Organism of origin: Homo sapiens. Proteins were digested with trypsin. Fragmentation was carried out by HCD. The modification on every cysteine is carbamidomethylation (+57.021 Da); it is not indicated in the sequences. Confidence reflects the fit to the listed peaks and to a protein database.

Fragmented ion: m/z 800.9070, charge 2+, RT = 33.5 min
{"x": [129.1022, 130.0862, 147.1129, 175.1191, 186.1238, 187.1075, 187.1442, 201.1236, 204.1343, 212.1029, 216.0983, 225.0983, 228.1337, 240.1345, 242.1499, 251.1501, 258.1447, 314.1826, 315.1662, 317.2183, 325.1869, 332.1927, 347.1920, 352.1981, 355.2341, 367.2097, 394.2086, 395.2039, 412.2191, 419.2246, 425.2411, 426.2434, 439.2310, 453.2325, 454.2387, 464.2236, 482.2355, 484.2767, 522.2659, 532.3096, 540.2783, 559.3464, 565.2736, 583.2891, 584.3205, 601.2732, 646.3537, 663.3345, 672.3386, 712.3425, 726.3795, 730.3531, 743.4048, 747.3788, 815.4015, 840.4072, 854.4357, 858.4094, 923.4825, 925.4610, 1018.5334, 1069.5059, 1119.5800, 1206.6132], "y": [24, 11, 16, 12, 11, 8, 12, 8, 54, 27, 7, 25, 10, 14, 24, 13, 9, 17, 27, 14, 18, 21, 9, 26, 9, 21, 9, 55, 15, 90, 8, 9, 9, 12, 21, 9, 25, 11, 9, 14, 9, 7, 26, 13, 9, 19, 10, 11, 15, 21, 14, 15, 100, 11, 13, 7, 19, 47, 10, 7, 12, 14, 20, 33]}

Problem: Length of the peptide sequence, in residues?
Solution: 14 residues long.

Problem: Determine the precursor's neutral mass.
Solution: Neutral mass = 2 × (m/z − 1.00728) = 1599.799 Da.

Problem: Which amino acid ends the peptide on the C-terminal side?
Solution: Lysine (K).

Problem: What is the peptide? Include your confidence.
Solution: [+43.0058]-TLHSTFQPNISQGK (confidence 99%)

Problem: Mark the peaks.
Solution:
| m/z | ion |
|---|---|
| 129.1022 | y1-H2O |
| 130.0862 | y1-NH3 |
| 147.1129 | y1 |
| 186.1238 | y2-H2O |
| 187.1075 | y2-NH3 |
| 201.1236 | int IS |
| 204.1343 | y2 |
| 212.1029 | int PN |
| 216.0983 | int SQ |
| 225.0983 | int HS |
| 228.1337 | int NI |
| 240.1345 | b2-H2O |
| 251.1501 | int LH |
| 258.1447 | b2 |
| 314.1826 | y3-H2O |
| 315.1662 | y3-NH3 |
| 325.1869 | int PNI |
| 332.1927 | y3 |
| 367.2097 | a3 |
| 395.2039 | b3 |
| 412.2191 | int PNIS |
| 419.2246 | y4 |
| 439.2310 | int LHST |
| 454.2387 | a4 |
| 464.2236 | b4-H2O |
| 482.2355 | b4 |
| 532.3096 | y5 |
| 540.2783 | int PNISQ |
| 565.2736 | b5-H2O |
| 583.2891 | b5 |
| 646.3537 | y6 |
| 663.3345 | y12-H2O(2+) |
| 672.3386 | y12(2+) |
| 712.3425 | b6-H2O |
| 726.3795 | y7-NH3 |
| 730.3531 | b6 |
| 743.4048 | y7 |
| 840.4072 | b7-H2O |
| 854.4357 | y8-NH3 |
| 858.4094 | b7 |
| 1018.5334 | y9 |
| 1069.5059 | b9 |
| 1119.5800 | y10 |
| 1206.6132 | y11 |

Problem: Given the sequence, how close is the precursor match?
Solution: Theoretical m/z 800.9075; mass error -0.7 ppm.